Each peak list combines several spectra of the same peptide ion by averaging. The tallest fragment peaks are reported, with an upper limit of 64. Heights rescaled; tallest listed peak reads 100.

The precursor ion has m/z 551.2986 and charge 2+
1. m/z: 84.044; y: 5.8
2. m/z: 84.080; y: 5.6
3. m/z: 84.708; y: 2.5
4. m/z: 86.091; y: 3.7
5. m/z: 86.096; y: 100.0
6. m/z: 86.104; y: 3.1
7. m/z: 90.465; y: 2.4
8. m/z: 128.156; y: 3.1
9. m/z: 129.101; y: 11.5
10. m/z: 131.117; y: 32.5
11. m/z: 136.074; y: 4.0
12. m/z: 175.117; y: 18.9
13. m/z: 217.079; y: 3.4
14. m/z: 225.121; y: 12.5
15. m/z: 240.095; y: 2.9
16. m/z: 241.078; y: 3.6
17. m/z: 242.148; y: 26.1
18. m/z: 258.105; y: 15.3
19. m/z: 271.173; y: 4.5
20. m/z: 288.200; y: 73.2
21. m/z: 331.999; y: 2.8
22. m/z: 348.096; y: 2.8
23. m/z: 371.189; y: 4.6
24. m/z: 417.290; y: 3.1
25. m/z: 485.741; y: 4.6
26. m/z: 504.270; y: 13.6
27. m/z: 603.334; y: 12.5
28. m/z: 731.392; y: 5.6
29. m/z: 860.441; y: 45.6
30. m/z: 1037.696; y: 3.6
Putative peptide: LQEQVTDLR
Reliability: 90%
Formula: C46H80N14O17
Intensity explained: 81%
Cleavages seen: 6 of 8
Order not fixed by the main ion series: L1-Q2, T6-D7
Interpreted peaks:
y1: 175.12
y2: 288.20
y4: 504.27
y5: 603.33
y6: 731.39
y7: 860.44
b2: 242.15
b3: 371.19
y2-NH3: 271.17
y8-H2O++: 485.74
b2-NH3: 225.12
int TD: 217.08
int QE-H2O: 240.10
int QE: 258.11
immonium E-H2O: 84.04
immonium L/I: 86.10

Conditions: The material is from Mus musculus. Ions fragmented via HCD.